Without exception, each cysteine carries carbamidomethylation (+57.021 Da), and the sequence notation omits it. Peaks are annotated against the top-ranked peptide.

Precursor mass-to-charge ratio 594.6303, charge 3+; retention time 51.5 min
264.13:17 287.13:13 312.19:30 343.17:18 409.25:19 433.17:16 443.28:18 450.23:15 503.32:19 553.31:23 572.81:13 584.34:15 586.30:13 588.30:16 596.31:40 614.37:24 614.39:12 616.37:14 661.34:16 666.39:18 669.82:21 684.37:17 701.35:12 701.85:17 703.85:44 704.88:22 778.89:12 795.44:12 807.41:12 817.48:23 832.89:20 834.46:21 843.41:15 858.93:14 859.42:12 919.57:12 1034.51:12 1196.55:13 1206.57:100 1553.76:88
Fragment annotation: {"1034.51": "y9", "1206.57": "y11", "703.85": "y13^2+", "1553.76": "y14", "832.89": "y15-18^2+"}
Candidate: VEFSITANDKMVNDAK, probable
Mods: none
Chemical formula: C76H124N20O27S
Calculated monoisotopic mass: 1780.8665 Da
Intensity explained: 30%
Bonds covered: 4 of 15
Observed mass: 1780.869 Da

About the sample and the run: The sample analysed here came from Flavobacterium johnsoniae. Protease used: trypsin. Which instrument? timsTOF Pro.